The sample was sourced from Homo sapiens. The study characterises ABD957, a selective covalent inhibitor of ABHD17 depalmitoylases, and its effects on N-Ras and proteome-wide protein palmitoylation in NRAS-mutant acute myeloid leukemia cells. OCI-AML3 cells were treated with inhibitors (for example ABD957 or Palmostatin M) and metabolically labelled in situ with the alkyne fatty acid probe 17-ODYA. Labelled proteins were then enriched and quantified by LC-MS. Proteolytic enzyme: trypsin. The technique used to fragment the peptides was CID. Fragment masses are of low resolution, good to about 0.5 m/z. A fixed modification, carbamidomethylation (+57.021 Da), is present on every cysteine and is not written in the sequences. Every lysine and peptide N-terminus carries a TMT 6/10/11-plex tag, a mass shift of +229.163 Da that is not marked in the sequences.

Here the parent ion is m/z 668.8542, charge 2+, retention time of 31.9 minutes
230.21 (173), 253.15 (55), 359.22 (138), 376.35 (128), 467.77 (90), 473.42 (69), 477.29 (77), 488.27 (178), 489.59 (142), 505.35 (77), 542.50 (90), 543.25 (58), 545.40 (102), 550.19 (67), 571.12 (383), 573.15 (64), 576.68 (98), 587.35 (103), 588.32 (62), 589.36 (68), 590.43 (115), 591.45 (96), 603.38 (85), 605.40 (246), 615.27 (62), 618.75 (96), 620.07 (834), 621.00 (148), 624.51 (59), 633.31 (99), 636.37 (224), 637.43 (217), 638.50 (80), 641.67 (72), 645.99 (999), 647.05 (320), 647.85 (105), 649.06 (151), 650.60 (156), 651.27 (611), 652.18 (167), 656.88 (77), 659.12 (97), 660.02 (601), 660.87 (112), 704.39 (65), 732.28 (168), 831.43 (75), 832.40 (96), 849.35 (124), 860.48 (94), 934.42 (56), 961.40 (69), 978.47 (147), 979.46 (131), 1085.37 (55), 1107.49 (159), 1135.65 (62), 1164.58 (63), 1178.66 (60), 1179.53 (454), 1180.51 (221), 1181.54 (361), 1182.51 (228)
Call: EES(fo)EQTK (good, 90%)
Modifications: formylation on S3 | Precursor mass error: +1.1 ppm | Explained intensity: 22% | Bond coverage: 6 of 6 | From protein: T-lymphocyte activation antigen CD86 (CD86, P42081) | Residues: 290-296 | Taxon: Homo sapiens | Neutral mass: 1335.694 Da | Residues whose order the peaks leave open: none
Ion assignments: 359.22 = b1 | 376.35 = y1 | 477.29 = y2 | 488.27 = b2 | 587.35 = y3-H2O | 603.38 = b3 | 605.40 = y3 | 660.02 = parent-H2O 2+ | 704.39 = a4 | 732.28 = b4 | 831.43 = y5-H2O | 832.40 = y5-NH3 or a5 | 849.35 = y5 | 860.48 = b5 | 961.40 = b6 | 978.47 = y6